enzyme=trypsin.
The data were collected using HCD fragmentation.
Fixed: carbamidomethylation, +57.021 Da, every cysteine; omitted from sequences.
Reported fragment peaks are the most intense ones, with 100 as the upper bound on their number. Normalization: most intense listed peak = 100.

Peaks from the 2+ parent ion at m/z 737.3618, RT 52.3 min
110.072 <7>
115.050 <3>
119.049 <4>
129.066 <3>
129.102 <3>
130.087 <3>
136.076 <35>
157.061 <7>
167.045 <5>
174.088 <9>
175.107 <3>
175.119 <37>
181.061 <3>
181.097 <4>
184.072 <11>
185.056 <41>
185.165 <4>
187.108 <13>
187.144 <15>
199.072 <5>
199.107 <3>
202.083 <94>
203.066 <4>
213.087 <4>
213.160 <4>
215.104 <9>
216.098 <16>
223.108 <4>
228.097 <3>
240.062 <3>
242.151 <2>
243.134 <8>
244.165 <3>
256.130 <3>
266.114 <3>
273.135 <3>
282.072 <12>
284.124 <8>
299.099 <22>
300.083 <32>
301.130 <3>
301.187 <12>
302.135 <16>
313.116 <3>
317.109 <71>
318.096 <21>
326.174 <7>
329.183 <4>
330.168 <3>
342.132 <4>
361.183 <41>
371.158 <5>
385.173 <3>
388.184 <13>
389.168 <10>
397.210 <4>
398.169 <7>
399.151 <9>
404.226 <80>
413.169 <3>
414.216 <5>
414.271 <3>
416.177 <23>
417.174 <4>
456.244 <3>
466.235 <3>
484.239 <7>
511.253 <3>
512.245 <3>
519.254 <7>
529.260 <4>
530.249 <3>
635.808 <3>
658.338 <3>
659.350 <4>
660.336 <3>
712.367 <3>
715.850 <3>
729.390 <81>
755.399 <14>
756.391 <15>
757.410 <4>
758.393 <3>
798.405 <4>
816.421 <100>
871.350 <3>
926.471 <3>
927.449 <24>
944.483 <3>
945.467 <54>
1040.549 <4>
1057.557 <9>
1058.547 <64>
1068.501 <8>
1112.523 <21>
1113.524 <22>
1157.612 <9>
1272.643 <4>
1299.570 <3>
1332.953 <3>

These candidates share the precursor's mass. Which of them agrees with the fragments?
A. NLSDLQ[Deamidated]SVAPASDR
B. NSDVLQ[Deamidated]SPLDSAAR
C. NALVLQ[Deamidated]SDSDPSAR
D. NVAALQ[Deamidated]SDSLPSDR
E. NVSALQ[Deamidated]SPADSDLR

Final answer: B, NSDVLQ[Deamidated]SPLDSAAR. Count the b and y ions that match: 2 for A, 13 for B, 1 for C, 1 for D and 2 for E.

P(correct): 99%
Matched peaks: a2 (174.088); y1 (175.119); b2-H2O (184.072); b2-NH3 (185.056); int VL-CO (185.165); int DV-CO (187.108); b2 (202.083); int SD (203.066); int VL (213.160); int DV (215.104); int LQ[Deamidated] (243.134); int SDV-H2O (284.124); b3-H2O (299.099); b3-NH3 (300.083); int SDV (302.135); b3 (317.109); int PLD (326.174); int LQ[Deamidated]S (330.168); a4 (388.184); b4-H2O (398.169); b4-NH3 (399.151); y4 (404.226); b4 (416.177); int PLDSA (484.239); b5-H2O (511.253); y5 (519.254); b5 (529.260); y7-NH3 (712.367); y7 (729.390); y8-H2O (798.405); y8 (816.421); y9-H2O (927.449); y9 (945.467); y10 (1058.547); y11 (1157.612); y12 (1272.643)